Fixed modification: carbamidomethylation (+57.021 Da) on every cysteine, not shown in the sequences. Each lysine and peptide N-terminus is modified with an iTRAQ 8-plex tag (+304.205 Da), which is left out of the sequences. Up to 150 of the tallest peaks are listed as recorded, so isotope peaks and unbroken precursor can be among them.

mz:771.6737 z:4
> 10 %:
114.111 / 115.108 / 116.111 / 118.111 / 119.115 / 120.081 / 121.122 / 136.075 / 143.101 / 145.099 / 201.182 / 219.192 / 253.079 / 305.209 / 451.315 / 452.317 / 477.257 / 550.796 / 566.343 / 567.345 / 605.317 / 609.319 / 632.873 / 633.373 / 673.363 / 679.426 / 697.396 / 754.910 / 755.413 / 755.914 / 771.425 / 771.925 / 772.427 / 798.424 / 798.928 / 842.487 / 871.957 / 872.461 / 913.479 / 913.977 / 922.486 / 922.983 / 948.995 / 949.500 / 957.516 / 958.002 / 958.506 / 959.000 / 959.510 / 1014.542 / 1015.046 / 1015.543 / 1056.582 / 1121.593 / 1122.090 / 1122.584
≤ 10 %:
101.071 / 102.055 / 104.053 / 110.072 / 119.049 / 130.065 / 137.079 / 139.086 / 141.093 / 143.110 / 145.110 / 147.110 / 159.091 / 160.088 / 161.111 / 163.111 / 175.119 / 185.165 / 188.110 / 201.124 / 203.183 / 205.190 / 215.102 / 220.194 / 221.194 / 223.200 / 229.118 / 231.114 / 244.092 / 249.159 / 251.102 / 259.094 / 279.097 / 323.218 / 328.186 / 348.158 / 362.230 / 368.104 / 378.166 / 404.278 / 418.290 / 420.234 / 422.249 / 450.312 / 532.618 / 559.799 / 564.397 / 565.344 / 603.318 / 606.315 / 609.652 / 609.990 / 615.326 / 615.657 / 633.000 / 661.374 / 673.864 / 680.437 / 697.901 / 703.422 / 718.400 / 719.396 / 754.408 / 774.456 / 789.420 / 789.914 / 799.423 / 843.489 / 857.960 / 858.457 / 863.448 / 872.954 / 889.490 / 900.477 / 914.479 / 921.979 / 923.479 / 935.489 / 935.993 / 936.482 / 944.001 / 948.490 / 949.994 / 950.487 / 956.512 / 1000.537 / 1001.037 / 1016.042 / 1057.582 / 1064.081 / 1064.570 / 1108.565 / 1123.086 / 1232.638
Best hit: GDQINKEDSFTAIVDYIDK
P(correct): 99%
Other contenders: n/a
Calculated mass: 3082.6591 Da | Precursor error: +2.1 ppm | Share of listed intensity explained: 67% | Bonds covered: 17 of 18 | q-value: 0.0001 | Protein's organism: Penaeus vannamei | Measured neutral mass: 3082.666 Da | Peptide ends: one end was not made by the enzyme
Peaks accounted for: 101.071 imm Q; 102.055 imm E; 114.111 reporter ion; 115.108 reporter ion; 116.111 reporter ion; 118.111 reporter ion; 119.115 reporter ion; 121.122 reporter ion; 136.075 imm Y; 137.079 imm Y iso1; 201.124 int. ID-CO; 215.102 int. VD; 229.118 int. ID; 244.092 int. DQ; 251.102 int. DY-CO; 279.097 int. DY; 305.209 whole tag; 328.186 int. IVD; 362.230 b1+; 378.166 int. VDY; 451.315 y1+; 452.317 y1+ iso1; 477.257 b2+; 566.343 y2+; 567.345 y2+ iso1; 605.317 b3+; 606.315 b3+ iso1; 632.873 b6++; 633.373 b6++ iso1; 679.426 y3+; 697.396 b7++; 697.901 b7++ iso1; 718.400 b4+; 754.910 b8++; 755.413 b8++ iso1; 755.914 b8++ iso2; 789.420 y15+++; 798.424 b9++; 798.928 b9++ iso1; 799.423 b9++ iso2; 842.487 y4+; 843.489 y4+ iso1; 863.448 b10-NH3++; 871.957 b10++; 872.461 b10++ iso1; 913.479 b11-H2O++; 913.977 b11-H2O++ iso1; 914.479 b11-H2O++ iso2; 922.486 b11++; 922.983 b11++ iso1; 923.479 b11++ iso2; 948.995 b12-H2O++; 949.500 b12-H2O++ iso1; 949.994 b12-H2O++ iso2; 950.487 b12-H2O++ iso3; 957.516 y5+; 958.002 b12++; 958.506 b12++ iso1; 959.000 b12++ iso2; 959.510 b12++ iso3; 1014.542 b13++; 1015.046 b13++ iso1; 1015.543 b13++ iso2; 1016.042 b13++ iso3; 1056.582 y6+; 1057.582 y6+ iso1; 1064.081 b14++; 1121.593 b15++; 1122.090 b15++ iso1; 1122.584 b15++ iso2; 1123.086 b15++ iso3

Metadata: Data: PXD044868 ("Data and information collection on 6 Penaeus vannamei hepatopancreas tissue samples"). The sample comes from Penaeus vannamei. Recorded for this sample: material: hepatopancreas; treatment: white spot syndrome virus infection; time: 12 h post infection. Cleaved with trypsin. Analysis was carried out on Q Exactive HF.